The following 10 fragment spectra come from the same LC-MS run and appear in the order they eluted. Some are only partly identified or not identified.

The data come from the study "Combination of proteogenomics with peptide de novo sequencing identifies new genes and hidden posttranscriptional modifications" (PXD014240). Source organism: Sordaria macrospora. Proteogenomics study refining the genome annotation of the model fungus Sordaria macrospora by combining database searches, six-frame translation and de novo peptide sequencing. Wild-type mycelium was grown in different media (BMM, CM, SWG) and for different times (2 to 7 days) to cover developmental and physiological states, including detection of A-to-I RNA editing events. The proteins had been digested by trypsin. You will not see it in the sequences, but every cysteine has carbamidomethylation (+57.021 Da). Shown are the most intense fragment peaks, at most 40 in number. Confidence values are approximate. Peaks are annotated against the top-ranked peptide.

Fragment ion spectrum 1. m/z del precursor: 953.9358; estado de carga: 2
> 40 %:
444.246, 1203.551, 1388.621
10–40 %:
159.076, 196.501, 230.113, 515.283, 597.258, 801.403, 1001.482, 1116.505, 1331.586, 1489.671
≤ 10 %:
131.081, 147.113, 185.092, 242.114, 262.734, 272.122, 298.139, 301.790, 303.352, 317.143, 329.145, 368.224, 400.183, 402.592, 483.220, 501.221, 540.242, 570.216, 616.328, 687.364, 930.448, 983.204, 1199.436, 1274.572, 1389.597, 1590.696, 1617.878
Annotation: [(444.246, "y4+"), (1388.621, "y15+"), (1203.551, "y12+"), (1489.671, "y16+"), (1331.586, "y14+"), (159.076, "b2+"), (515.283, "y5+"), (1001.482, "y10+"), (801.403, "y8+"), (230.113, "b3+"), (1116.505, "y11+"), (1274.572, "y13+"), (1590.696, "y17+"), (616.328, "y6+"), (687.364, "y7+"), (317.143, "b4+"), (930.448, "y9+"), (400.183, "b5-H2O+"), (501.221, "b6-H2O+"), (131.081, "a2+"), (298.139, "PAE internal"), (147.113, "y1+")]
Interpretation: SAASTTGGASDAENATAPAEK
ID confidence: high, 99%
Mods: none
Chemical formula: C75H123N23O35
Error: +1.0 ppm
Cleavages seen: 17 of 20
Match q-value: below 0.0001
Precursor neutral mass: 1905.857 Da

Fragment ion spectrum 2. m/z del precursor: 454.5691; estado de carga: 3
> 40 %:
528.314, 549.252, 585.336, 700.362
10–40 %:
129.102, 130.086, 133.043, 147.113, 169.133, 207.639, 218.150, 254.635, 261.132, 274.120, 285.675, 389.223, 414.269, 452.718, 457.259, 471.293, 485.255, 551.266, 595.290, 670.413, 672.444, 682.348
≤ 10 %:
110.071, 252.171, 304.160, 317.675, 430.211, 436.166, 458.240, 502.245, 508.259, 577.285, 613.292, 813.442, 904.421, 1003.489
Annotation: [(700.362, "y8+"), (585.336, "y7+"), (549.252, "b4+"), (528.314, "y6+"), (129.102, "y1-H2O+"), (218.150, "y2+"), (147.113, "y1+"), (414.269, "y4+"), (471.293, "y5+"), (130.086, "y1-NH3+"), (207.639, "y4++"), (133.043, "immonium C(cam)"), (389.223, "b3+"), (274.120, "LC internal"), (485.255, "b4-CH4SO+"), (813.442, "y9+")]
Interpretation: M[Oxidation]KLCLN[Deamidated]GGGPVAK
ID confidence: high, 99%
Mods: oxidation on M1 and deamidation on N6
Chemical formula: C57H100N16O18S2
Error: +0.9 ppm
Cleavages seen: 9 of 12
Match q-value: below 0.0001
Precursor neutral mass: 1360.685 Da

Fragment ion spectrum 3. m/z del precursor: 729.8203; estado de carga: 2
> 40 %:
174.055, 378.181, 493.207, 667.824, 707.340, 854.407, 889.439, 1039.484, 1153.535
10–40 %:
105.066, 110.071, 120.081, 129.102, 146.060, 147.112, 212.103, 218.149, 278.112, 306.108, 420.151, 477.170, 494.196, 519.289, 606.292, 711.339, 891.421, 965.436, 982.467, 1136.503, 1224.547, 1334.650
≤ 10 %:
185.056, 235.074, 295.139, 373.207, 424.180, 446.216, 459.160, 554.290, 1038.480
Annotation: [(854.407, "y7+"), (707.340, "y6+"), (493.207, "y4+"), (1153.535, "y10+"), (1039.484, "y9+"), (378.181, "y3+"), (306.108, "b2+"), (606.292, "y5+"), (120.081, "immonium F"), (129.102, "y1-H2O+"), (965.436, "y8-NH3+"), (278.112, "a2+"), (1136.503, "y10-NH3+"), (982.467, "y8+"), (147.112, "y1+"), (218.149, "y2+"), (477.170, "b4+"), (420.151, "b3+"), (459.160, "b4-H2O+")]
Interpretation: SW[Dioxidation]NGQFTIDCAK
ID confidence: fairly high, 90%
Mods: dioxidation on W2
Chemical formula: C62H91N17O22S
Error: +1.0 ppm
Cleavages seen: 10 of 11
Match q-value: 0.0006
Precursor neutral mass: 1457.626 Da

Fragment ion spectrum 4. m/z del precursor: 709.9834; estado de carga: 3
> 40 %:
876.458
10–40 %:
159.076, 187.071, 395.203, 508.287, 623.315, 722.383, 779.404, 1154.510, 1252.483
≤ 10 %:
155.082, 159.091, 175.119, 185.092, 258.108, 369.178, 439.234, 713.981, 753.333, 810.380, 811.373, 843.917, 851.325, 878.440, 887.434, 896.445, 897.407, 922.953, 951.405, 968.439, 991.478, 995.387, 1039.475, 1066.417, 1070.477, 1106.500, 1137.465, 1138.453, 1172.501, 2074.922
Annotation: [(876.458, "y8+"), (623.315, "y5+"), (779.404, "y7+"), (508.287, "y4+"), (187.071, "b2+"), (1154.510, "b12-H3PO4+"), (1252.483, "b12+"), (395.203, "y3+"), (159.076, "a2+"), (722.383, "y6+"), (369.178, "DPGV internal"), (991.478, "y9+"), (1039.475, "b11-H3PO4+"), (155.082, "GP internal"), (175.119, "y1+"), (1137.465, "b11+"), (811.373, "b9-H3PO4+"), (258.108, "b3+"), (1106.500, "y10+")]
Interpretation: GEAS[Phospho]GPRSSLDDPGVDIGYR
ID confidence: low, 40%
Lower-ranked matches: GEASGPRS[Phospho]SLDDPGVDIGYR [very low, 30%]; GEASGPRSS[Phospho]LDDPGVDIGYR [very low, 25%]
The peaks do not settle the modification site.
Precursor neutral mass: 2126.928 Da

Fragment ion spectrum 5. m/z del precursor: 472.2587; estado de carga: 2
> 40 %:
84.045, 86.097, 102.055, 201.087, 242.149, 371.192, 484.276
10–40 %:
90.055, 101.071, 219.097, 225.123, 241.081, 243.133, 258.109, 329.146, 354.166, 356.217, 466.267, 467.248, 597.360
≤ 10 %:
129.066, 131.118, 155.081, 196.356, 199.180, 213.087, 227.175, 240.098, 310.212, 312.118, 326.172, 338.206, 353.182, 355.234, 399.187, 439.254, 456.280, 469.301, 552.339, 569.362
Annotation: [(201.087, "y2-H2O+"), (86.097, "immonium L/I"), (371.192, "b3+"), (484.276, "b4+"), (242.149, "b2+"), (84.045, "immonium E-H2O"), (102.055, "immonium E"), (101.071, "immonium Q"), (90.055, "y1+"), (258.109, "QE internal"), (597.360, "b5+"), (354.166, "b3-NH3+"), (329.146, "y3-H2O+"), (467.248, "b4-NH3+"), (243.133, "EL internal"), (219.097, "y2+"), (225.123, "b2-NH3+"), (466.267, "b4-H2O+"), (356.217, "ELL internal"), (355.234, "LLQ internal"), (456.280, "a4+"), (569.362, "a5+"), (353.182, "b3-H2O+"), (240.098, "QE-H2O internal"), (227.175, "LL internal"), (338.206, "ELL-H2O internal"), (199.180, "LL-CO internal")]
Interpretation: IQELLQEA
ID confidence: high, 99%
Mods: none
Chemical formula: C41H70N10O15
Error: +0.7 ppm
Cleavages seen: 6 of 7
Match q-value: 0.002
Precursor neutral mass: 942.503 Da

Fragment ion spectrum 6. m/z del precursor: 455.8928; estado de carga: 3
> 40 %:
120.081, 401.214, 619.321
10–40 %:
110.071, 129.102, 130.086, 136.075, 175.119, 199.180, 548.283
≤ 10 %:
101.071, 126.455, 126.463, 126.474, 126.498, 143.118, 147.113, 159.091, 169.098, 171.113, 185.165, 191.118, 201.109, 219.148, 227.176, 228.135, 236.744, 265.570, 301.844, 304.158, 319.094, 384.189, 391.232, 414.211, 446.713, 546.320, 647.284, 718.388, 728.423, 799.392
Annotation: [(120.081, "immonium F"), (401.214, "y3+"), (619.321, "y5+"), (548.283, "y4+"), (175.119, "y1+"), (718.388, "y6+"), (647.284, "b6+"), (384.189, "y3-NH3+"), (101.071, "immonium Q"), (304.158, "y2+"), (201.109, "y3++"), (143.118, "VA-CO internal"), (171.113, "VA internal")]
Interpretation: GNQEAFVAFPER via the M+1 peak
ID confidence: high, 99%
Mods: none
Chemical formula: C61H89N17O19
Cleavages seen: 6 of 11
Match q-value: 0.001
Precursor neutral mass: 1364.657 Da (M+1 peak)

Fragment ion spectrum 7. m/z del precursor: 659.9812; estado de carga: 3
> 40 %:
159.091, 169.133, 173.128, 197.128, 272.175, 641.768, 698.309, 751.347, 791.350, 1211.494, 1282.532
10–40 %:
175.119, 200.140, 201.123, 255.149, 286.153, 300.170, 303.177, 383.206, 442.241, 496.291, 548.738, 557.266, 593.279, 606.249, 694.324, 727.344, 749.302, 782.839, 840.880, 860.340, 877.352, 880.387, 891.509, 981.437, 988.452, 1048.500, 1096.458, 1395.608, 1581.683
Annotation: [(169.133, "VP-CO internal"), (1282.532, "y12+"), (173.128, "a2+"), (791.350, "y14++"), (641.768, "y12++"), (159.091, "immonium W"), (197.128, "VP internal"), (698.309, "y13++"), (1211.494, "y11+"), (751.347, "y7+"), (272.175, "WL-CO internal"), (981.437, "y9+"), (1395.608, "y13+"), (383.206, "PVW internal"), (880.387, "y8+"), (1096.458, "y10+"), (201.123, "b2+"), (557.266, "y5+"), (782.839, "y14-NH3++"), (300.170, "WL internal"), (694.324, "y6+"), (175.119, "y1+"), (606.249, "y11++"), (442.241, "y4+"), (496.291, "PVWL internal"), (286.153, "VW internal"), (548.738, "y10++"), (1581.683, "y14+"), (593.279, "y16+++"), (840.880, "y15++")]
Interpretation: TVPVWLADDTEGHDD[Dehydrated]GIR
ID confidence: fairly high, 85%
Lower-ranked matches: other [very low, 15%]
Mods: dehydration on D15
Chemical formula: C86H128N24O30
Error: -0.5 ppm
Cleavages seen: 14 of 17
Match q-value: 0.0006
Precursor neutral mass: 1976.922 Da

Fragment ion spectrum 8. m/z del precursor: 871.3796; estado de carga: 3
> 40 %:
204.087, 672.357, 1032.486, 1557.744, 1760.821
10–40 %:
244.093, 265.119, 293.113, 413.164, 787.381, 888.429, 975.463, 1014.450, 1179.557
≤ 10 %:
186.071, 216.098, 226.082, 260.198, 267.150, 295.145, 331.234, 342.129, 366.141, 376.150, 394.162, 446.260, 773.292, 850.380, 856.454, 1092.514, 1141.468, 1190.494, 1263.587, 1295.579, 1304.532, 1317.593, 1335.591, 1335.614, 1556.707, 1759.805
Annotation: [(672.357, "y6+"), (1032.486, "y10+"), (293.113, "b2+"), (1179.557, "y11+"), (265.119, "a2+"), (975.463, "y9+"), (888.429, "y8+"), (787.381, "y7+"), (413.164, "PEDA internal"), (244.093, "EN internal"), (1092.514, "b10-H3PO4+"), (226.082, "EN-H2O internal"), (394.162, "b3+"), (342.129, "DPE internal"), (331.234, "y3+"), (1335.614, "b12-H3PO4+"), (446.260, "y4+"), (260.198, "y2+"), (1190.494, "b10+"), (376.150, "b3-H2O+"), (850.380, "b8-H3PO4+"), (1141.468, "b20++"), (1304.532, "b11+"), (216.098, "EN-CO internal")]
Interpretation: YETASKS[Phospho]TLENEFGSTDPEDAIK
ID confidence: low, 40%
Lower-ranked matches: YETAS[Phospho]KSTLENEFGSTDPEDAIK [low, 40%]; YETASKST[Phospho]LENEFGSTDPEDAIK [very low, 20%]
The peaks do not settle the modification site.
Precursor neutral mass: 2611.117 Da

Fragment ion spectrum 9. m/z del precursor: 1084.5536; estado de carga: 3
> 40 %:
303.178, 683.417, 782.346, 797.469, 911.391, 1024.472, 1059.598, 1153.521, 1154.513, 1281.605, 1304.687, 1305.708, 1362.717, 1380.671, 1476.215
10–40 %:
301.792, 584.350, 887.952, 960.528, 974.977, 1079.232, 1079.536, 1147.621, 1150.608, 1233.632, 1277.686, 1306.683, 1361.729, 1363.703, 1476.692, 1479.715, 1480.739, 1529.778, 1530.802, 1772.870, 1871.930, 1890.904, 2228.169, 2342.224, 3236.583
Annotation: [(1281.605, "y11+"), (303.178, "y3+"), (1024.472, "y9+"), (911.391, "y8+"), (1059.598, "b10+"), (782.346, "y7+"), (1153.521, "y10+"), (797.469, "b8+"), (1380.671, "y12+"), (683.417, "b7+"), (1304.687, "b13+"), (2228.169, "b22+"), (1890.904, "y17+"), (960.528, "b9+"), (1772.870, "b18+"), (1361.729, "b14+"), (584.350, "b6+"), (1871.930, "b19+"), (1479.715, "y13+"), (1529.778, "b16+")]
Interpretation: RGASVIVNYVSSAGPANEVVKEIESYNN[Deamidated]GAR
ID confidence: fairly high, 95%
Mods: deamidation on N28
Chemical formula: C139H223N41O49
Error: +5.3 ppm
Cleavages seen: 16 of 30
Precursor neutral mass: 3250.639 Da

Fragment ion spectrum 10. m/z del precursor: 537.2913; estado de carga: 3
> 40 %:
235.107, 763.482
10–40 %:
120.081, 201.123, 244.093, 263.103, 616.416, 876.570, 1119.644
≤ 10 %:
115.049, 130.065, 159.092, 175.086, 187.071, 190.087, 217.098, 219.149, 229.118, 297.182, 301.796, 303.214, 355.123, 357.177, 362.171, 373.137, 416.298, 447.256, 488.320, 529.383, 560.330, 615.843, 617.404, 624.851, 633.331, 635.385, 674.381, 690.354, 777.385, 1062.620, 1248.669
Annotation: [(235.107, "a2+"), (763.482, "y6+"), (263.103, "b2+"), (616.416, "y5+"), (1119.644, "y10+"), (120.081, "immonium F"), (876.570, "y7+"), (201.123, "SL internal"), (244.093, "EGG internal"), (229.118, "VE internal"), (187.071, "EG internal"), (560.330, "y10++"), (674.381, "y12++"), (529.383, "y4+"), (624.851, "y11++"), (416.298, "y3+"), (373.137, "EGGE internal"), (303.214, "y2+"), (615.843, "y11-H2O++"), (357.177, "GGEL internal"), (362.171, "b3+"), (115.049, "GG internal")]
Interpretation: DFVEGGELFSLLRK
ID confidence: high, 99%
Mods: none
Chemical formula: C74H116N18O22
Error: +0.6 ppm
Cleavages seen: 9 of 13
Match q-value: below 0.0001
Precursor neutral mass: 1608.852 Da